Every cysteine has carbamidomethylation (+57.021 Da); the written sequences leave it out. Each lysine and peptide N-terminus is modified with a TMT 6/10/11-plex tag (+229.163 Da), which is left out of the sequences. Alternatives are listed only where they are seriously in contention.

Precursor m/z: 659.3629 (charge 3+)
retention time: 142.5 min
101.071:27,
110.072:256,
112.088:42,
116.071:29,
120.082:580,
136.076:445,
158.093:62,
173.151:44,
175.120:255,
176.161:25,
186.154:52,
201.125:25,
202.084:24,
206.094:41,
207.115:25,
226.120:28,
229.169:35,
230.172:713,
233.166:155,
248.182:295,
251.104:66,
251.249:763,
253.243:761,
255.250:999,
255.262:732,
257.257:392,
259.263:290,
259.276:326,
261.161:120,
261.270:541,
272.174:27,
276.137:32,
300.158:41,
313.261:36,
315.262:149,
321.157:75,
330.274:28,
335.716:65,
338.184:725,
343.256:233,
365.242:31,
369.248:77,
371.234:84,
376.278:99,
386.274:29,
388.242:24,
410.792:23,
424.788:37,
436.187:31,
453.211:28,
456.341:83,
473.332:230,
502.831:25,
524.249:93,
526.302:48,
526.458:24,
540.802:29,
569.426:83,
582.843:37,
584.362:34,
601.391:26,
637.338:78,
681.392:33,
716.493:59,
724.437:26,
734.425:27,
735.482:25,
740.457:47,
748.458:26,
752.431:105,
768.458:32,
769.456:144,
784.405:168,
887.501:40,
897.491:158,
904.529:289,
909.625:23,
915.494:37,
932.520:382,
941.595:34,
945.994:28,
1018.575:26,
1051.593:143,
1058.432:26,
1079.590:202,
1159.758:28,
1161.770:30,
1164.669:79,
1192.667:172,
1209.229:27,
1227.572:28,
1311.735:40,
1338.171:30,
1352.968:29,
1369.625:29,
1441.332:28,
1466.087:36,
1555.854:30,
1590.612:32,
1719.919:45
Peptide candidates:
1. RPQSAYFLFLADYR - very high, 99%
Calculated monoisotopic mass: 1975.0519 Da | Precursor mass error: +7.6 ppm | Explained intensity: 37% | Taxon: Mytilus galloprovincialis | Neutral mass: 1975.067 Da | Stretches of unproven order: P2-A5
Fragment assignments:
- immonium Q, 101.071
- immonium R-NH3, 112.088
- immonium F, 120.082
- immonium Y, 136.076
- y1-NH3, 158.093
- y1, 175.120
- tag ion, 230.172
- int(LAD), 300.158
- y2-NH3, 321.157
- y2, 338.184
- b1, 386.274
- y3-NH3, 436.187
- y3, 453.211
- y4, 524.249
- y5, 637.338
- b4-NH3, 681.392
- b5-NH3, 752.431
- b5, 769.456
- y6, 784.405
- y7, 897.491
- a6, 904.529
- b6-NH3, 915.494
- b6, 932.520
- a7, 1051.593
- b7, 1079.590
- b8, 1192.667

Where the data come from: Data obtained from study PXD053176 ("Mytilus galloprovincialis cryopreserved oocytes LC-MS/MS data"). Sample from Mytilus galloprovincialis. Sample details: material: oocytes; multiplexed conditions: seawater control, DMSO 1.5 M, ethylene glycol 1.5 M, each cryoprotectant with flash freezing or monitored slow freezing; fraction: 8. Proteins were proteolysed with trypsin. These spectra were measured on LTQ Orbitrap Elite.